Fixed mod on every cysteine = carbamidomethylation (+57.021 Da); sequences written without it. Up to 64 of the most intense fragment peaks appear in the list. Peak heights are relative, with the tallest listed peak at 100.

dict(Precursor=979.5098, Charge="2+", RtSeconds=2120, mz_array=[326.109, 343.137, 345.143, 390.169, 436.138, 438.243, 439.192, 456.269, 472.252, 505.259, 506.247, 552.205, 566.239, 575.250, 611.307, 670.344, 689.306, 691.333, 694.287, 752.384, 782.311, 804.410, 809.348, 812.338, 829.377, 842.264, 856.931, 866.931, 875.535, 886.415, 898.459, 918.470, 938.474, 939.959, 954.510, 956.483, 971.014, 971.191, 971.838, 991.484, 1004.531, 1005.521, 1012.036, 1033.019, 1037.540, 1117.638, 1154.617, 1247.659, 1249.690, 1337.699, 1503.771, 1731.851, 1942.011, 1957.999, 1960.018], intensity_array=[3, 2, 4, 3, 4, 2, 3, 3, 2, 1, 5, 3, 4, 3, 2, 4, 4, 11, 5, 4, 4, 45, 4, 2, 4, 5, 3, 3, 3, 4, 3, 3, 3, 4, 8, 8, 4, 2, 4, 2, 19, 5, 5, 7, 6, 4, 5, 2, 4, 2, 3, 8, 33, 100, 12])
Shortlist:
1) LINNNGSQITVLDASGDVK | high
Modified residues: none; Calculated mass: 1957.0116 Da; Explained intensity: 30%; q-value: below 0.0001; Observed mass: 1957.005 Da; Order taken from the database: N5-I9, T10-V11, D13-A14, S15-K19
Fragment assignments:
* 343.137 = int. NNN
* 438.243 = b4-NH3
* 505.259 = y5
* 691.333 = y7
* 752.384 = y15^2
* 804.410 = y8
* 954.510 = b9
* 971.014 = prec-NH3^2
* 1004.531 = y10
* 1037.540 = b10-H2O
* 1154.617 = b11
* 1249.690 = b12-H2O
* 1503.771 = y15
* 1731.851 = y17

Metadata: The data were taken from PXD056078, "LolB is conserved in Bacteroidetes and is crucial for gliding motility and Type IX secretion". Sample from Flavobacterium johnsoniae. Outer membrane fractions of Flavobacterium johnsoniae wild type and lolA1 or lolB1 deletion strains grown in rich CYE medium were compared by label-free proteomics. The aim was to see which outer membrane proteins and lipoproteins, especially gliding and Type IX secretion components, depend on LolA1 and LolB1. Membranes pelleted by ultracentrifugation, inner membrane solubilized with N-lauroylsarcosine; FASP trypsin digestion; nanoElute2 60 min gradient, C18 25 cm column; timsTOF Pro PASEF; PEAKS label-free quantification. Digested with trypsin. These spectra were measured on timsTOF Pro.